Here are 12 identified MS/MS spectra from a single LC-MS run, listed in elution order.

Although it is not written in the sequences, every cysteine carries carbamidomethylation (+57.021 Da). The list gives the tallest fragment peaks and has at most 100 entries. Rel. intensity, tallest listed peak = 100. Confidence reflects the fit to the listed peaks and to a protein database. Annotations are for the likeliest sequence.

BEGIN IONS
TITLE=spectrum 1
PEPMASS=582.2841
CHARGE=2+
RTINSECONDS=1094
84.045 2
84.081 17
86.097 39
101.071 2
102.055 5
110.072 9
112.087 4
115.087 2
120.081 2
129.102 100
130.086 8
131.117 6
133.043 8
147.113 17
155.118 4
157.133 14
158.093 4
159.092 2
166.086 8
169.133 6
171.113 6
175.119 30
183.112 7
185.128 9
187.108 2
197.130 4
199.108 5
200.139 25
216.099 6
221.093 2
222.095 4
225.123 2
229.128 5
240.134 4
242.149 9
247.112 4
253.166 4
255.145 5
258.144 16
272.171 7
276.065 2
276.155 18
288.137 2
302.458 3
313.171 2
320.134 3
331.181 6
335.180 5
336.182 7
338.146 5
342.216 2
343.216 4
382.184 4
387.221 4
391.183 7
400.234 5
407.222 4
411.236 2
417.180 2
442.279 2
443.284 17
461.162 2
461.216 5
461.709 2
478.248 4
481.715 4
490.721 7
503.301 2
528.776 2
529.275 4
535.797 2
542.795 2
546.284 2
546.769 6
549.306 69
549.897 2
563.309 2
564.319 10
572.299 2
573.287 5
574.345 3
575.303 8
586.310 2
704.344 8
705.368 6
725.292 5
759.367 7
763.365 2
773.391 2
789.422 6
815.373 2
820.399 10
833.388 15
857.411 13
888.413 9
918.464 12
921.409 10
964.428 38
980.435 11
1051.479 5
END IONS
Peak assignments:
147.113  y1 +K
276.155  y2 +E
391.183  y3 +D
575.303  y5 +AI
704.344  y6 +E
833.388  y7 +E
964.428  y8 +M
546.769  y9++ +K
200.139  b2 +AK
331.181  b3 +M
773.391  b7
888.413  b8 +D
129.102  y1-H2O
130.086  y1-NH3
258.144  y2-H2O
815.373  y7-H2O
183.112  b2-NH3
313.171  b3-H2O
84.045  immonium E-H2O
84.081  immonium K-NH3
86.097  immonium L/I
102.055  immonium E
Top candidate: AKMEEAIDEK
Confidence: confident, 99%

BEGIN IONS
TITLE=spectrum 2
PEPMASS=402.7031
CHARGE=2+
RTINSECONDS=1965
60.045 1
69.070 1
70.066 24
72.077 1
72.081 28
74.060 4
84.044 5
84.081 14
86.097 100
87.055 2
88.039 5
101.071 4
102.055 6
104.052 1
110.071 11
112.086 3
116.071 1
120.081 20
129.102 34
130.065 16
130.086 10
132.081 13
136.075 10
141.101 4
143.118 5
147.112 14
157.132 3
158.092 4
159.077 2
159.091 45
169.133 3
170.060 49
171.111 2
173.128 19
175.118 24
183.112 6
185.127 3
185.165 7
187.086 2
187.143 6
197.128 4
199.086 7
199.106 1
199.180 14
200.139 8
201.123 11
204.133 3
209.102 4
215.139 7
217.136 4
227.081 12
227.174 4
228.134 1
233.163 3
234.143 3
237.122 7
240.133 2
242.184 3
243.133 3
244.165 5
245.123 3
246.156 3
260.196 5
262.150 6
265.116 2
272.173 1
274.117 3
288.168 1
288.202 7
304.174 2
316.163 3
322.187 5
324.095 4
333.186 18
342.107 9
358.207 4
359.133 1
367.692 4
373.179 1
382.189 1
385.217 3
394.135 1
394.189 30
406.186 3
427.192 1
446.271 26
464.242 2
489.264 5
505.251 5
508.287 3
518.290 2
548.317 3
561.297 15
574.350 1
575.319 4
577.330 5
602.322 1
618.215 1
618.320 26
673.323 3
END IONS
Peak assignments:
175.118  y1 +R
262.150  y2 +S
333.186  y3 +A
446.271  y4 +I
561.297  y5 +D
618.320  y6 +G
359.133  b3 +WGD
158.092  y1-NH3
245.123  y2-NH3
316.163  y3-NH3
394.189  parent-NH3++
60.045  immonium S
86.097  immonium L/I
88.039  immonium D
112.086  immonium R-NH3
159.091  immonium W
Top candidate: WGDIASR
Confidence: confident, 99%

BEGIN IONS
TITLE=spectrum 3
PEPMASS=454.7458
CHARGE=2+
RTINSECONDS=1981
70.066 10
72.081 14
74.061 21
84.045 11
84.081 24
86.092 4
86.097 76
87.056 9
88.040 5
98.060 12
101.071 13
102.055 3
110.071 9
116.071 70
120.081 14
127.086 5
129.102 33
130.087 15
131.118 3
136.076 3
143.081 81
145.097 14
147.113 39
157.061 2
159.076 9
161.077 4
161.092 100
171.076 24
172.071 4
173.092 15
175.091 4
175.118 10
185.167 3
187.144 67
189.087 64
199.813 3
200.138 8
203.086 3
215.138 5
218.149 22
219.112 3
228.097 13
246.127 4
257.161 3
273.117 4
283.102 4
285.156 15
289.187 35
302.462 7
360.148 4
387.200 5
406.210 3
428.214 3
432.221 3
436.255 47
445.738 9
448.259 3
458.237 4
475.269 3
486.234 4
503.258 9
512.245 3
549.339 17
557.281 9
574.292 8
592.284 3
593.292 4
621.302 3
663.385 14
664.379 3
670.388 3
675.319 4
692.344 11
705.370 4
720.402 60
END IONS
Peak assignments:
147.113  y1 +K
218.149  y2 +A
289.187  y3 +A
436.255  y4 +F
549.339  y5 +I
663.385  y6 +N
720.402  y7 +G
189.087  b2 +ST
360.148  b4 +GN
129.102  y1-H2O
130.087  y1-NH3
200.138  y2-H2O
171.076  b2-H2O
228.097  b3-H2O
161.092  a2
445.738  parent-H2O++
143.081  internal AA
159.076  internal TG
172.071  internal GN
219.112  internal FA
273.117  internal TGN
285.156  internal GNI
432.221  internal GNIF
74.061  immonium T
84.081  immonium K-NH3
86.097  immonium L/I
87.056  immonium N
120.081  immonium F
Top candidate: STGNIFAAK
Confidence: confident, 99%

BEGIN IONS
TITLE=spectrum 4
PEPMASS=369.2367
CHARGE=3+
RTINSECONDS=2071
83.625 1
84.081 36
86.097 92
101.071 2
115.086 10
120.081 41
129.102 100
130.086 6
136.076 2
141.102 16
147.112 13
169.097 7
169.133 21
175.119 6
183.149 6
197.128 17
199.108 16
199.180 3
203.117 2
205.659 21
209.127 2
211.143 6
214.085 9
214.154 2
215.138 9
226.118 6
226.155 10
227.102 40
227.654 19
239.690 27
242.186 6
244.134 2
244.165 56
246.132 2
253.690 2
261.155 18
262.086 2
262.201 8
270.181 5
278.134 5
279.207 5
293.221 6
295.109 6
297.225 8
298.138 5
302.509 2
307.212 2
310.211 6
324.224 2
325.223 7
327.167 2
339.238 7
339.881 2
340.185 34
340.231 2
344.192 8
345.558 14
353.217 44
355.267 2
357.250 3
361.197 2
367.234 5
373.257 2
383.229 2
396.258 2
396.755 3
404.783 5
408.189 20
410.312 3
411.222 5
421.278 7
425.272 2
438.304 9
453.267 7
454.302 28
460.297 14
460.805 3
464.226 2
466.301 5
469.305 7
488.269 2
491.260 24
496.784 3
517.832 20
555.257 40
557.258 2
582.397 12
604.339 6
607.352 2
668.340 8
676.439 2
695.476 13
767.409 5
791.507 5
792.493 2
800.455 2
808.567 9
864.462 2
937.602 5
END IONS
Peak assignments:
147.112  y1 +K
244.165  y2 +P
357.250  y3 +L
454.302  y4 +P
227.654  y4++
582.397  y5 +K
695.476  y6 +I
808.567  y7 +I
404.783  y7++
937.602  y8 +E
469.305  y8++
517.832  y9++ +P
345.558  y9+++
169.097  b2 +AP
298.138  b3 +E
411.222  b4 +I
129.102  y1-H2O
130.086  y1-NH3
226.155  y2-H2O
460.297  y8-H2O++
141.102  a2
383.229  a4
340.185  internal PEI
355.267  internal IIK
453.267  internal PEII
84.081  immonium K-NH3
86.097  immonium L/I
Top candidate: APEIIKPLPK
Confidence: confident, 99%
Looks chimeric with: IKPVLFM[+15.9949]NK/3 at m/z 369.22, with b2 242.186, y2 261.155, b3 339.238, y3 408.189, b4 438.304, y4 555.257, y5 668.340, y6 767.409, y7 864.462

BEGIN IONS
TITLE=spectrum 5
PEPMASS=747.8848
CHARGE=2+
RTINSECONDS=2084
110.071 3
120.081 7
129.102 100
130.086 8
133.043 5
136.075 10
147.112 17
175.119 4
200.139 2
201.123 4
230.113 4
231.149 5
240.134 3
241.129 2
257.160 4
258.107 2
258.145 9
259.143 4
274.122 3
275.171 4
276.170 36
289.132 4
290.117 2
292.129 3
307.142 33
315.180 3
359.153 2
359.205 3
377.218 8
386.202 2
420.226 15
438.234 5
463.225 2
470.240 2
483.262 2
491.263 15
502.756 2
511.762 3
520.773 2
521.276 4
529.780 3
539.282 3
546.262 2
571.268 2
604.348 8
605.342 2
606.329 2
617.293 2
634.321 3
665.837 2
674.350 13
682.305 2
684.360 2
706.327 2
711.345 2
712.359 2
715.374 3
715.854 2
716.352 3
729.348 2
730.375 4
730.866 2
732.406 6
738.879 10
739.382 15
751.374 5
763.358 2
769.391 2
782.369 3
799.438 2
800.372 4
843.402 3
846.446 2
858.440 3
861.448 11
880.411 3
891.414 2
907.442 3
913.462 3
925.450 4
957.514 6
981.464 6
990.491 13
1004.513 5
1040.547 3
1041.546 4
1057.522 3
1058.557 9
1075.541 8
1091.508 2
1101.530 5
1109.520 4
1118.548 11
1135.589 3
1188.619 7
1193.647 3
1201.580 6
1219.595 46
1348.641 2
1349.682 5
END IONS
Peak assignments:
147.112  y1 +K
307.142  y2 +C
420.226  y3 +L
491.263  y4 +A
604.348  y5 +L
732.406  y6 +Q
861.448  y7 +E
990.491  y8 +E
1118.548  y9 +Q
1219.595  y10 +T
674.350  y11++ +K
276.170  b2 +FK
377.218  b3 +T
634.321  b5 +QE
763.358  b6 +E
891.414  b7 +Q
502.756  b8++ +L
1075.541  b9 +A
1188.619  b10 +L
129.102  y1-H2O
130.086  y1-NH3
289.132  y2-H2O
290.117  y2-NH3
715.374  y6-NH3
1101.530  y9-NH3
1201.580  y10-H2O
259.143  b2-NH3
359.205  b3-H2O
617.293  b5-NH3
1057.522  b9-H2O
738.879  parent-H2O++
230.113  internal TQ
258.107  internal QE
274.122  internal LC
359.153  internal TQE
120.081  immonium F
133.043  immonium C(cam)
739.382  parent-H2O++ isotope
Top candidate: FKTQEEQLALCK
Confidence: confident, 99%
Looks chimeric with: QVTRPEFVTYQK/2 at m/z 748.40, with y2 275.171, y3 438.234, y4 539.282, b7 858.440, b8 957.514, b9 1058.557, b11 1349.682

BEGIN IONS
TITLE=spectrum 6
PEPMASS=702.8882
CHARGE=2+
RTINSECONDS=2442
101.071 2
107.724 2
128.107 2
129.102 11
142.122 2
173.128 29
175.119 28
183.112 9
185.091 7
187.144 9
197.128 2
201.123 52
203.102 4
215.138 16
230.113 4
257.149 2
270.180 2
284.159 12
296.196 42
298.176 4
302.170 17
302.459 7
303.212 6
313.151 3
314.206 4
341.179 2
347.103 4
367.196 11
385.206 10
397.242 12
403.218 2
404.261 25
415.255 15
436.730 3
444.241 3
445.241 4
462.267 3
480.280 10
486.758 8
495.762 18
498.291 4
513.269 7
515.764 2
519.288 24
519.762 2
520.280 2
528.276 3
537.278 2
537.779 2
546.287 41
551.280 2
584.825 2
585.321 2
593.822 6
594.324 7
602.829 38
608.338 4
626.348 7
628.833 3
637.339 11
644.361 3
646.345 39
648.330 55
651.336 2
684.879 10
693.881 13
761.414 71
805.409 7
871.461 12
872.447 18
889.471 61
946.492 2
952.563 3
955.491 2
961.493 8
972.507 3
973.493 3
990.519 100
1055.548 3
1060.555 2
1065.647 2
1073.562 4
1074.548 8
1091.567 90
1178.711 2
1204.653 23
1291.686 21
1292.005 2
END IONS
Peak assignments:
175.119  y1 +R
303.212  y2 +K
404.261  y3 +T
519.288  y4 +D
648.330  y5 +E
761.414  y6 +L
889.471  y7 +Q
445.241  y7++
990.519  y8 +T
495.762  y8++
1091.567  y9 +T
546.287  y9++
1204.653  y10 +L
602.829  y10++
1291.686  y11 +S
646.345  y11++
201.123  b2 +IS
314.206  b3 +L
415.255  b4 +T
644.361  b6 +TQ
871.461  y7-H2O
872.447  y7-NH3
436.730  y7-NH3++
972.507  y8-H2O
973.493  y8-NH3
486.758  y8-H2O++
1073.562  y9-H2O
1074.548  y9-NH3
537.278  y9-H2O++
537.779  y9-NH3++
593.822  y10-H2O++
637.339  y11-H2O++
183.112  b2-H2O
296.196  b3-H2O
397.242  b4-H2O
498.291  b5-H2O
626.348  b6-H2O
173.128  a2
693.881  parent-H2O++
185.091  internal TT-H2O
187.144  internal LT-CO
197.128  internal LT-H2O
203.102  internal TT
215.138  internal LT
230.113  internal TQ
284.159  internal SLT-H2O
302.170  internal SLT
403.218  internal SLTT
444.241  internal LTTQ
101.071  immonium Q
594.324  y10-H2O++ isotope
Top candidate: ISLTTQLEDTKR
Confidence: confident, 99%

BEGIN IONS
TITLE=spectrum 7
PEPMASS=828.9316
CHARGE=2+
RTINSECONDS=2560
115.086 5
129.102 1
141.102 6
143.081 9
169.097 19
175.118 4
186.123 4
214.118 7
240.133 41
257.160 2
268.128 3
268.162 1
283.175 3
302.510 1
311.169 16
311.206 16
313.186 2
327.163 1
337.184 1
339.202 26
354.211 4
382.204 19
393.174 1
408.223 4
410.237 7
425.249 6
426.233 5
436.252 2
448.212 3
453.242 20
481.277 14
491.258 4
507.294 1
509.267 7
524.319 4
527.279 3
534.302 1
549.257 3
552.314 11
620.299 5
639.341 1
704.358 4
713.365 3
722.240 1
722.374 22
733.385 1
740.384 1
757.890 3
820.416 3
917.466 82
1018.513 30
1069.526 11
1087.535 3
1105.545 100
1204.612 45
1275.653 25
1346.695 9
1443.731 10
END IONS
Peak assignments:
175.118  y1 +R
448.212  y4 +SGE
549.257  y5 +T
620.299  y6 +A
733.385  y7 +L
820.416  y8 +S
917.466  y9 +P
1018.513  y10 +T
1105.545  y11 +S
1204.612  y12 +V
1275.653  y13 +A
1346.695  y14 +A
1443.731  y15 +P
722.374  y15++
757.890  y16++ +A
143.081  b2 +AA
214.118  b3 +A
311.169  b4 +P
382.204  b5 +A
453.242  b6 +A
552.314  b7 +V
639.341  b8 +S
740.384  b9 +T
1087.535  y11-H2O
713.365  y15-H2O++
534.302  b7-H2O
115.086  a2
186.123  a3
283.175  a4
354.211  a5
425.249  a6
524.319  a7
141.102  internal AP-CO
169.097  internal AP
240.133  internal AAP
339.202  internal PAAV
426.233  internal PAAVS
527.279  internal PAAVST
Top candidate: AAAPAAVSTPSLATSGER
Confidence: confident, 99%

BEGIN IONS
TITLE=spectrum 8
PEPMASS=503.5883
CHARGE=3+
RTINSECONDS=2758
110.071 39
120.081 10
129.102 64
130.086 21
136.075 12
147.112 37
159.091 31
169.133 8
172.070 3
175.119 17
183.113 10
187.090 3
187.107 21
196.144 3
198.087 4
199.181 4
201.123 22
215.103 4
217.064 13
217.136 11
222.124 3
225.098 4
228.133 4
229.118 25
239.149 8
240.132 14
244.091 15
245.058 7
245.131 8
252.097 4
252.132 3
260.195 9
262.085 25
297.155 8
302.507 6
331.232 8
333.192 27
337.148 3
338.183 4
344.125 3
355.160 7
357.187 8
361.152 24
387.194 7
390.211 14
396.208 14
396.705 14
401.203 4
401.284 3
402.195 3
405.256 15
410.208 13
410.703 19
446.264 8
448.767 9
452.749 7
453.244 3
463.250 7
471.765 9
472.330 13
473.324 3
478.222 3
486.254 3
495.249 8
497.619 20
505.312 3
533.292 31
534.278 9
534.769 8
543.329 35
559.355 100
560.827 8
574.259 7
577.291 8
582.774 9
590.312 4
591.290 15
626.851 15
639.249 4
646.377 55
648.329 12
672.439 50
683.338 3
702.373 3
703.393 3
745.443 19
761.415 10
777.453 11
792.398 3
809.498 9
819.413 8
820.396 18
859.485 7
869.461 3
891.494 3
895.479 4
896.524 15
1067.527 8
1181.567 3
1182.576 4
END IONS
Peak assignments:
147.112  y1 +K
333.192  y2 +W
543.329  y4 +PL
895.479  y7 +NTH
1067.527  y9 +GD
1181.567  y10 +N
591.290  y10++
229.118  b2 +ID
129.102  y1-H2O
130.086  y1-NH3
582.774  y10-NH3++
201.123  a2
110.071  immonium H
159.091  immonium W
1182.576  y10 isotope
Top candidate: IDVNGDNTHPLWK
Confidence: confident, 99%
Looks chimeric with: QKDQLSHISALLR/3 at m/z 503.62, with y1 175.119, y3 401.284, y5 559.355, y6 672.439, y7 809.498

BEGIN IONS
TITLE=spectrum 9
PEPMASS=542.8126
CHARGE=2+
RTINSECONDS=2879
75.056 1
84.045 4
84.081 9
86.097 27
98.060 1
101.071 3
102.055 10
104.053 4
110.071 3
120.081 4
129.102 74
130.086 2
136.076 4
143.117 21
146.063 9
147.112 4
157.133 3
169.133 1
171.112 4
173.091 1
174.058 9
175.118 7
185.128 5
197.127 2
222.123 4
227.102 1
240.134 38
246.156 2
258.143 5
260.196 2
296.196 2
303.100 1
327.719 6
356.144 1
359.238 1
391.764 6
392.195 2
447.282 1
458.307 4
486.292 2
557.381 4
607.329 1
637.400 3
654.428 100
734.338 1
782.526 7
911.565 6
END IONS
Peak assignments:
175.118  y1 +R
246.156  y2 +A
359.238  y3 +L
458.307  y4 +V
557.381  y5 +V
654.428  y6 +P
327.719  y6++
782.526  y7 +K
391.764  y7++
911.565  y8 +E
174.058  b1 +[+42.0106]-M
303.100  b2 +E
637.400  y6-NH3
447.282  y8-H2O++
146.063  a1
157.133  internal LA-CO
169.133  internal PV-CO
185.128  internal LA
197.127  internal PV
240.134  internal EK-H2O
258.143  internal EK
296.196  internal PVV
84.045  immonium E-H2O
84.081  immonium K-NH3
86.097  immonium L/I
102.055  immonium E
104.053  immonium M
Top candidate: [+42.0106]-MEKPVVLAR
Confidence: confident, 99%

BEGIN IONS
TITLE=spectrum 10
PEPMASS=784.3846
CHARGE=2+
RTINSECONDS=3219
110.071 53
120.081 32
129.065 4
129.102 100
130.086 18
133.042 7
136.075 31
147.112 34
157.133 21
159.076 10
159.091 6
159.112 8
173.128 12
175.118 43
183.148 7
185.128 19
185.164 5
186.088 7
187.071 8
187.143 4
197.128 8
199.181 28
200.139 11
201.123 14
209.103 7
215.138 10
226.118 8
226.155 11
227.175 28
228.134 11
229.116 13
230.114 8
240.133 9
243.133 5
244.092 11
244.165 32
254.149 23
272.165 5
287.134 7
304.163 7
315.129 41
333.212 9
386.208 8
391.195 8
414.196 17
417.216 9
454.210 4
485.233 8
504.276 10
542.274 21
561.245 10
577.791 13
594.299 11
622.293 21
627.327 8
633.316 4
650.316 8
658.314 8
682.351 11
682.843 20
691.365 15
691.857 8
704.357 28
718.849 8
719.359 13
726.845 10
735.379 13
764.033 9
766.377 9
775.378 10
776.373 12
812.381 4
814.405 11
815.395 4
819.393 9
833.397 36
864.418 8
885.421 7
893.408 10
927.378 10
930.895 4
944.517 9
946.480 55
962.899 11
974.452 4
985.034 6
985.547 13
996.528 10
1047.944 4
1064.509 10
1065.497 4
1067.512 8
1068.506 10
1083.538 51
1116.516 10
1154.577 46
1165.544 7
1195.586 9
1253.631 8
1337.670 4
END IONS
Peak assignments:
175.118  y1 +R
304.163  y2 +E
391.195  y3 +S
504.276  y4 +L
633.316  y5 +E
704.357  y6 +A
833.397  y7 +E
946.480  y8 +L
1083.538  y9 +H
542.274  y9++
1154.577  y10 +A
577.791  y10++
627.327  y11++ +V
187.071  b2 +AD
315.129  b3 +Q
414.196  b4 +V
485.233  b5 +A
622.293  b6 +H
735.379  b7 +L
864.418  b8 +E
815.395  y7-H2O
682.351  y12-H2O++
682.843  y12-NH3++
159.076  a2
287.134  a3
594.299  a6
775.378  parent-H2O++
173.128  internal LS-CO
200.139  internal QV-CO
201.123  internal LS
209.103  internal AH
215.138  internal LE-CO
228.134  internal QV
243.133  internal LE
244.092  internal DQ
110.071  immonium H
Top candidate: ADQVAHLEAELSER
Confidence: fairly confident, 90%

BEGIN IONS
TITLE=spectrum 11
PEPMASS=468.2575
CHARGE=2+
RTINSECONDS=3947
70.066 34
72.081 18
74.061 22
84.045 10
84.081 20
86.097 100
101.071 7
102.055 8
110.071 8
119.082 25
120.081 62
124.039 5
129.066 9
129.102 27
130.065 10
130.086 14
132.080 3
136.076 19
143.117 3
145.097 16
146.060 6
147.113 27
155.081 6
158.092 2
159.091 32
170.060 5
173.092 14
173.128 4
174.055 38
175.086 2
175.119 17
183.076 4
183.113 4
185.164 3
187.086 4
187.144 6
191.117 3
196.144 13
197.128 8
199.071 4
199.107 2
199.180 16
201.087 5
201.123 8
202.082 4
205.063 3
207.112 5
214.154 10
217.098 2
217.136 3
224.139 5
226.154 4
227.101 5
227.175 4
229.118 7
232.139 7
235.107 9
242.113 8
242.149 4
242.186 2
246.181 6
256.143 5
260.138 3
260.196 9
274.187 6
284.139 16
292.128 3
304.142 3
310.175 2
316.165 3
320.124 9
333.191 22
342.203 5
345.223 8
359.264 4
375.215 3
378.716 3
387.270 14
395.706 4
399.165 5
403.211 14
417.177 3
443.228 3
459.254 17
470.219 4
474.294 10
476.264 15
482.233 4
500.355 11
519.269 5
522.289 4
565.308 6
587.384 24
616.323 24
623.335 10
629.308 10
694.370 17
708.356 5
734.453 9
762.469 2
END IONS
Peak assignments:
175.119  y1 +R
232.139  y2 +G
345.223  y3 +L
476.264  y4 +M
623.335  y5 +F
694.370  y6 +A
242.149  b2 +QL
158.092  y1-NH3
224.139  b2-H2O
443.228  b4-NH3
101.071  a1
214.154  a2
459.254  parent-H2O++
84.045  immonium Q-NH3
86.097  immonium L/I
120.081  immonium F
Top candidate: QLAFMLGR
Confidence: fairly confident, 90%
Looks chimeric with: M[+15.9949]RVPEWIDIVK/3 at m/z 467.92, with y1 147.113, y2 246.181, b2 304.142, y3 359.264, b3 403.211, y4 474.294, b5 629.308

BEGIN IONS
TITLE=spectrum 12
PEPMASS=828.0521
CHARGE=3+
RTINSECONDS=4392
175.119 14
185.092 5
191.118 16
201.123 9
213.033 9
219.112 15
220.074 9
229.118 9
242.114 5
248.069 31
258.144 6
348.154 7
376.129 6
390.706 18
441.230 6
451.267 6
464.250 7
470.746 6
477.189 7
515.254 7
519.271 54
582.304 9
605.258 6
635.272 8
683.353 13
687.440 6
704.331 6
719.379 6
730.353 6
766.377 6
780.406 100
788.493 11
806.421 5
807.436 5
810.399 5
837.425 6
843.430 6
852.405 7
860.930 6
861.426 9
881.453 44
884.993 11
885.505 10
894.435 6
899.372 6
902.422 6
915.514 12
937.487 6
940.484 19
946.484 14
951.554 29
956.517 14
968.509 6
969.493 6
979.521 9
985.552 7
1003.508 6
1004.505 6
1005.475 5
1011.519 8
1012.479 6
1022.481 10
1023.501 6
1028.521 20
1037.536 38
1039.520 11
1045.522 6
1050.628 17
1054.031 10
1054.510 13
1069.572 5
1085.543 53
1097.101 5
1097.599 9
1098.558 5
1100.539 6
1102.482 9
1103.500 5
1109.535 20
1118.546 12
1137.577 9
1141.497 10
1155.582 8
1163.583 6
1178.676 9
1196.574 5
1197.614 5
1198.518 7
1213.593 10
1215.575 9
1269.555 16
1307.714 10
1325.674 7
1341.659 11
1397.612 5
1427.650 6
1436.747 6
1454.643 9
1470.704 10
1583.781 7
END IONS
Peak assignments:
175.119  y1 +R
451.267  y3 +YI
582.304  y4 +M
683.353  y5 +T
780.406  y6 +P
390.706  y6++
881.453  y7 +T
441.230  y7++
1028.521  y8 +F
1085.543  y9 +G
1213.593  y10 +Q
1341.659  y12 +GA
1470.704  y13 +E
1583.781  y14 +L
860.930  y15++ +H
1003.508  y18++ +DGL
1054.031  y19++ +T
248.069  b2 +SC
376.129  b3 +Q
899.372  b8
1141.497  b10 +LE
1198.518  b11 +G
1269.555  b12 +A
635.272  b12++
1397.612  b13 +Q
1454.643  b14 +G
1196.574  y10-NH3
852.405  y15-NH3++
1109.535  y20-NH3++
220.074  a2
861.426  y15++ isotope
Top candidate: SCQTDGLHLEGAQGFTPTMYIR
Confidence: confident, 99%

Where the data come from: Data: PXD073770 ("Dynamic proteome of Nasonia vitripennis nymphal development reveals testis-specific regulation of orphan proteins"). The sample under study is from Nasonia vitripennis. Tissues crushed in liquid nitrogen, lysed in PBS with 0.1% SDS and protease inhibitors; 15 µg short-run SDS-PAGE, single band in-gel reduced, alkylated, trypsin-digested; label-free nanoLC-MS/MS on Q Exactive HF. Peptides were generated by digestion with trypsin. Which instrument? Q Exactive HF.